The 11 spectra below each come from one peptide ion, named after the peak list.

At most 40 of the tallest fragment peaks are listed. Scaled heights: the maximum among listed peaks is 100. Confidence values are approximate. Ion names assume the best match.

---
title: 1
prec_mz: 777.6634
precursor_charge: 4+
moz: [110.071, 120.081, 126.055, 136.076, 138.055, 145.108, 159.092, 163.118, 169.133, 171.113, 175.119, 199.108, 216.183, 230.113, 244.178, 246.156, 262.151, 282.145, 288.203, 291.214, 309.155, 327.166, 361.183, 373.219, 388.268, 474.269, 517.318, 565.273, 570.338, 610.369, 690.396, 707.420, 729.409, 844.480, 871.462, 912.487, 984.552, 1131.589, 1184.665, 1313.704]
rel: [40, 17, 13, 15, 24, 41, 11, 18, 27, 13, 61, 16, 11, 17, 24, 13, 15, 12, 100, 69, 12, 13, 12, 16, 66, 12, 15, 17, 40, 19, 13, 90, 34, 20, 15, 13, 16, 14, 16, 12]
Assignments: {"175.12": "y1", "610.37": "y6", "707.42": "y7", "844.48": "y8", "1131.59": "y11", "244.18": "b1", "570.34": "b4", "912.49": "b8", "690.40": "y7-NH3", "216.18": "a1", "230.11": "internal ASA", "309.16": "internal PTQ-H2O", "327.17": "internal PTQ", "110.07": "immonium H", "145.11": "tag ion"}
Interpretation: [iTRAQ4plex]-VPTQPTSGPVPTTQIQEASAEHPPAVAPR
Confidence in the match: high, 90%
Theoretical neutral mass: 3106.6169 Da | Intensity explained: 42% | Backbone bonds with an ion: 8 of 28 | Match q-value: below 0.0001 | Observed mass: 3106.624 Da

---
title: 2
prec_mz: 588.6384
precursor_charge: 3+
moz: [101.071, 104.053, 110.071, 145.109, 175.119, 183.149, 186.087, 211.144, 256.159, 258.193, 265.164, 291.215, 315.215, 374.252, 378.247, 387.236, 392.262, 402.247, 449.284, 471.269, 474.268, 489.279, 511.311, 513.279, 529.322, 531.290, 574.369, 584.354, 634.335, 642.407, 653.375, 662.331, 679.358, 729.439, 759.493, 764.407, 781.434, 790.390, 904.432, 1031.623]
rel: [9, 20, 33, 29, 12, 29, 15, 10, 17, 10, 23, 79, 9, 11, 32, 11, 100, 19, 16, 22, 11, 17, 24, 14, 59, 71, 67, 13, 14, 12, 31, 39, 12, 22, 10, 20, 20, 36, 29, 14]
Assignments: {"291.22": "y1", "392.26": "y2", "529.32": "y3", "265.16": "y3²⁺", "642.41": "y4", "729.44": "y5", "258.19": "b1", "387.24": "b2", "474.27": "b3", "531.29": "b4", "662.33": "b5", "790.39": "b6", "904.43": "b7", "374.25": "y2-H2O", "511.31": "y3-H2O", "256.16": "y3-H2O²⁺", "513.28": "b4-H2O", "634.34": "a5", "101.07": "immonium Q", "104.05": "immonium M", "110.07": "immonium H", "145.11": "tag ion"}
Interpretation: [iTRAQ4plex]-LESGMQNMSIHTK[iTRAQ4plex]
Confidence in the match: very high, 99%
Theoretical neutral mass: 1762.8950 Da | Intensity explained: 65% | Backbone bonds with an ion: 12 of 12 | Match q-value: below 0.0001 | Observed mass: 1762.893 Da

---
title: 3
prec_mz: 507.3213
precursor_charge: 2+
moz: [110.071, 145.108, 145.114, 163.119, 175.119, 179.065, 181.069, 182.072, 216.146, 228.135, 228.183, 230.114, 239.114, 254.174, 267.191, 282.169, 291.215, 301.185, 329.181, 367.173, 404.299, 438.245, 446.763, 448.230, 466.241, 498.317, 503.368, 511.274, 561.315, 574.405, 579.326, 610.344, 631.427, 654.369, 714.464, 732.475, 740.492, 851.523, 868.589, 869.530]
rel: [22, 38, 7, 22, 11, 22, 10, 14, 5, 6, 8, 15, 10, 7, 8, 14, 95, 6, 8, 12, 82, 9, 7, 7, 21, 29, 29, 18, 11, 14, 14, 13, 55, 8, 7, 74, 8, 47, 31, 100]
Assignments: {"291.22": "y1", "404.30": "y2", "503.37": "y3", "574.41": "y4", "631.43": "y5", "732.48": "y6", "282.17": "b1", "511.27": "b4", "610.34": "b5", "714.46": "y6-H2O", "254.17": "a1", "498.32": "precursor-H2O²⁺", "228.14": "internal GAV", "230.11": "internal TGA", "329.18": "internal TGAV", "110.07": "immonium H", "145.11": "tag ion"}
Interpretation: [iTRAQ4plex]-HTGAVLK[iTRAQ4plex]
Confidence in the match: very high, 99%
Theoretical neutral mass: 1012.6273 Da | Intensity explained: 57% | Backbone bonds with an ion: 6 of 6 | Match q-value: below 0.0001 | Observed mass: 1012.628 Da

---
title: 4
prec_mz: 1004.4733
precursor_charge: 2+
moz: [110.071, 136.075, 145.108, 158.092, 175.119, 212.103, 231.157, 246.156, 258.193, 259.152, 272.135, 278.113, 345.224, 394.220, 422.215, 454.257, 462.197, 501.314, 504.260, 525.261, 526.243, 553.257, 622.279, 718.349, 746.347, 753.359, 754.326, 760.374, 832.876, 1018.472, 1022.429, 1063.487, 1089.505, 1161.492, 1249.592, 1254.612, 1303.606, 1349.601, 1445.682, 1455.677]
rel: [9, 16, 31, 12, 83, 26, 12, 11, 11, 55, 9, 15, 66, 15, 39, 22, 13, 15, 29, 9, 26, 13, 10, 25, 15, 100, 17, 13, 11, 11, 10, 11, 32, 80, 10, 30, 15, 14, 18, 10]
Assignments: {"175.12": "y1", "501.31": "y4", "1254.61": "y10", "1455.68": "y12", "259.15": "b1", "422.22": "b2", "553.26": "b3", "754.33": "b5", "158.09": "y1-NH3", "272.14": "y2-NH3", "622.28": "b4-H2O", "231.16": "a1", "394.22": "a2", "525.26": "a3", "462.20": "internal NPSY", "136.08": "immonium Y", "145.11": "tag ion"}
Interpretation: [iTRAQ4plex]-NYMSNPSYNYEIVNR
Confidence in the match: high, 90%
Theoretical neutral mass: 2006.9278 Da | Intensity explained: 40% | Backbone bonds with an ion: 6 of 14 | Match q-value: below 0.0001 | Observed mass: 2006.932 Da

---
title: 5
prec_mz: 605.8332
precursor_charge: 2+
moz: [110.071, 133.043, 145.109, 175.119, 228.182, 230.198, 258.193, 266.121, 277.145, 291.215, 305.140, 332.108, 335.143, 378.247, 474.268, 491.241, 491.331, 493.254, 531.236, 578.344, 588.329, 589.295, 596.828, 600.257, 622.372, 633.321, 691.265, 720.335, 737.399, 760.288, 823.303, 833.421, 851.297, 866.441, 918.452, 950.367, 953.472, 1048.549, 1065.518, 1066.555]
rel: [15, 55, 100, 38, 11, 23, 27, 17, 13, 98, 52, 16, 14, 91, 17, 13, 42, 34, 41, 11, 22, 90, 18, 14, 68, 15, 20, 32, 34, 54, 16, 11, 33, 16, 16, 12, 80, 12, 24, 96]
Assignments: {"291.22": "y1", "378.25": "y2", "491.33": "y3", "622.37": "y4", "737.40": "y5", "866.44": "y6", "953.47": "y7", "258.19": "b1", "474.27": "b3", "589.30": "b4", "720.34": "b5", "833.42": "b6", "230.20": "a1", "596.83": "precursor-H2O²⁺", "332.11": "internal SED", "145.11": "tag ion"}
Interpretation: [iTRAQ4plex]-LSEDMLSK[iTRAQ4plex]
Confidence in the match: very high, 99%
Theoretical neutral mass: 1209.6519 Da | Intensity explained: 54% | Backbone bonds with an ion: 7 of 7 | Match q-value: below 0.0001 | Observed mass: 1209.652 Da

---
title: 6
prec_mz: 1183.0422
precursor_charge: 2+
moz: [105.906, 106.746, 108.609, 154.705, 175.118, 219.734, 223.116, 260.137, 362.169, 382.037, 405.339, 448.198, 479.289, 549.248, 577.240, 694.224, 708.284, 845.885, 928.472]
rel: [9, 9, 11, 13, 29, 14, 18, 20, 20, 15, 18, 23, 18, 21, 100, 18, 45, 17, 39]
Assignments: {"175.12": "y1", "928.47": "y7", "260.14": "b1", "448.20": "b3", "577.24": "b4", "708.28": "b5", "549.25": "a4"}
Interpretation: [iTRAQ4plex]-DMGEMVTQGQTDAQYMFLR
Confidence in the match: high, 90%
Theoretical neutral mass: 2364.0670 Da | Intensity explained: 61% | Backbone bonds with an ion: 6 of 18 | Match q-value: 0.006 | Observed mass: 2364.070 Da

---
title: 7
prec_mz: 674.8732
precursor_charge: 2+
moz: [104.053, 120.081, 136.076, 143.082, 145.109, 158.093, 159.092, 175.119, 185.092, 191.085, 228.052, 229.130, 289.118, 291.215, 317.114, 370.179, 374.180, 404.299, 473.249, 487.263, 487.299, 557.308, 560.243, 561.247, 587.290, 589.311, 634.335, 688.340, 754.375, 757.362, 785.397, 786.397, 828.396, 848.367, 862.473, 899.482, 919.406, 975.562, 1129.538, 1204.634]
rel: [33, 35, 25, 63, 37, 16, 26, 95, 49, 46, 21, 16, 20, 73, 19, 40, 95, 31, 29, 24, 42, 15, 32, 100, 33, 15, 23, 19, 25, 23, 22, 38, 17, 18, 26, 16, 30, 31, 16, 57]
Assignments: {"175.12": "y1", "487.30": "y4", "862.47": "y7", "975.56": "y8", "374.18": "b3", "487.26": "b4", "634.34": "b5", "158.09": "y1-NH3", "229.13": "y2-NH3", "120.08": "immonium F", "145.11": "tag ion"}
Interpretation: [iTRAQ4plex]-GGDIFLDQLAR
Confidence in the match: very high, 99%
Theoretical neutral mass: 1347.7268 Da | Intensity explained: 32% | Backbone bonds with an ion: 5 of 10 | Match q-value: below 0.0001 | Observed mass: 1347.732 Da

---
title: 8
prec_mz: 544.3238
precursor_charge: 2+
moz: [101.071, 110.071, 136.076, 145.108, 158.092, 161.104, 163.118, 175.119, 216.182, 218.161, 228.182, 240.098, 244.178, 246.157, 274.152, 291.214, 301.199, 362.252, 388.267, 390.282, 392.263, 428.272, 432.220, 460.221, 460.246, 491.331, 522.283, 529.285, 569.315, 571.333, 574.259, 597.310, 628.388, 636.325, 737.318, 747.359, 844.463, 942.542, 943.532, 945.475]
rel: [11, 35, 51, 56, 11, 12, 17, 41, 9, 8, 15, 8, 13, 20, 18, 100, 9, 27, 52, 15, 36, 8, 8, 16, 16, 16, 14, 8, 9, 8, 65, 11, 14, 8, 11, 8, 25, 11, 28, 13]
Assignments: {"291.21": "y1", "388.27": "y2", "844.46": "y7", "244.18": "b1", "571.33": "b5", "216.18": "a1", "101.07": "immonium Q", "145.11": "tag ion"}
Interpretation: [iTRAQ4plex]-VAAGQEPK[iTRAQ4plex]
Confidence in the match: high, 90%
Theoretical neutral mass: 1086.6277 Da | Intensity explained: 32% | Backbone bonds with an ion: 4 of 7 | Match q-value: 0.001 | Observed mass: 1086.633 Da

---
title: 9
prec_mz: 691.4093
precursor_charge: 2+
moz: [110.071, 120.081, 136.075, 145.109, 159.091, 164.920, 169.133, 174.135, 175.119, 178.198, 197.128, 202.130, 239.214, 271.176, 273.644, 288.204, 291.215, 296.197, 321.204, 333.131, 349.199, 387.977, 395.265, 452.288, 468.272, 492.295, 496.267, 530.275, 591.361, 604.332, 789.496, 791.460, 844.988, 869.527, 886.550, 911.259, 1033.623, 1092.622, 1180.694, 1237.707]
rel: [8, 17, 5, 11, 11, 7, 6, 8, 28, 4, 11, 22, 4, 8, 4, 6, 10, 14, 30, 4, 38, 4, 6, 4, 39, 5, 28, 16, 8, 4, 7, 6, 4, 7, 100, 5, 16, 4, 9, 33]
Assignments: {"175.12": "y1", "288.20": "y2", "492.30": "y4", "591.36": "y5", "789.50": "y7", "886.55": "y8", "1033.62": "y9", "1180.69": "y10", "202.13": "b1", "349.20": "b2", "496.27": "b3", "791.46": "b6", "271.18": "y2-NH3", "869.53": "y8-NH3", "174.14": "a1", "321.20": "a2", "468.27": "a3", "169.13": "internal PV-CO", "197.13": "internal PV", "296.20": "internal PVV", "395.27": "internal PVVV", "452.29": "internal PVVVG", "120.08": "immonium F", "145.11": "tag ion"}
Interpretation: [iTRAQ4plex]-GFFPVVVGFIR
Confidence in the match: very high, 99%
Theoretical neutral mass: 1380.8040 Da | Intensity explained: 77% | Backbone bonds with an ion: 8 of 10 | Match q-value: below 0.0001 | Observed mass: 1380.804 Da

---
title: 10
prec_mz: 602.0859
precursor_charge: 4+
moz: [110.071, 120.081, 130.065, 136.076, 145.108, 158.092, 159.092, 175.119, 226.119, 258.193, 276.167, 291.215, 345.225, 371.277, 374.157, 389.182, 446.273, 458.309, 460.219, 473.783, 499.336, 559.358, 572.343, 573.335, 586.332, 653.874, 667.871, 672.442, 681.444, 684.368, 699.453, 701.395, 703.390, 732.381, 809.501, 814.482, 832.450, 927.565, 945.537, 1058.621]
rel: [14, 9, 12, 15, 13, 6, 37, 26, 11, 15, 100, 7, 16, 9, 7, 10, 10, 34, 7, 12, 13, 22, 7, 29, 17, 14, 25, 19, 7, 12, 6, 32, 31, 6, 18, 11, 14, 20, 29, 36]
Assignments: {"175.12": "y1", "345.23": "y3", "458.31": "y4", "573.34": "y5", "701.40": "y6", "814.48": "y7", "446.27": "b3", "559.36": "b4", "672.44": "b5", "809.50": "b6", "473.78": "b7²⁺", "667.87": "b10²⁺", "703.39": "b11²⁺", "158.09": "y1-NH3", "684.37": "y6-NH3", "226.12": "internal PQ", "389.18": "internal PQY", "460.22": "internal PQYA", "110.07": "immonium H", "136.08": "immonium Y", "159.09": "immonium W", "145.11": "tag ion"}
Interpretation: [iTRAQ4plex]-STLLIHHPQYAWLQDLGLR
Confidence in the match: very high, 99%
Theoretical neutral mass: 2404.3137 Da | Intensity explained: 55% | Backbone bonds with an ion: 13 of 18 | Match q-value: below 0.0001 | Observed mass: 2404.314 Da

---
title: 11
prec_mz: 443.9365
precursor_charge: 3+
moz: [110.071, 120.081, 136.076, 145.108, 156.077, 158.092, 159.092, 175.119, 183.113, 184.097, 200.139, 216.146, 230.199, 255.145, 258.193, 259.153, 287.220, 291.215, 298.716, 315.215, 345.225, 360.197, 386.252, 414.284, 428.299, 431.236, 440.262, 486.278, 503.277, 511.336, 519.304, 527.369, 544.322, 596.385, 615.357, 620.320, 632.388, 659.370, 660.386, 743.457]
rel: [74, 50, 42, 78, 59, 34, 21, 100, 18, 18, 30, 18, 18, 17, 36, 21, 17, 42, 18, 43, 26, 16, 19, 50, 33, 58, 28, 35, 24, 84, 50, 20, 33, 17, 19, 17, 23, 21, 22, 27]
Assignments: {"175.12": "y1", "360.20": "y3", "431.24": "y4", "544.32": "y5", "615.36": "y6", "258.19": "b1", "414.28": "b3", "527.37": "b4", "158.09": "y1-NH3", "596.39": "b5-H2O", "230.20": "a1", "145.11": "tag ion"}
Interpretation: [iTRAQ4plex]-IVGLSTALANAR
Confidence in the match: very high, 99%
Theoretical neutral mass: 1328.7898 Da | Intensity explained: 35% | Backbone bonds with an ion: 8 of 11 | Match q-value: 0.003 | Observed mass: 1328.788 Da

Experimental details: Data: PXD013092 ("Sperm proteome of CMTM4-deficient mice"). Taxon: Mus musculus. Recorded for this sample: material: sperm; itraq mix: Cmtm4 knockout and wild type. Cleaved with trypsin. The instrument in this experiment was Q Exactive.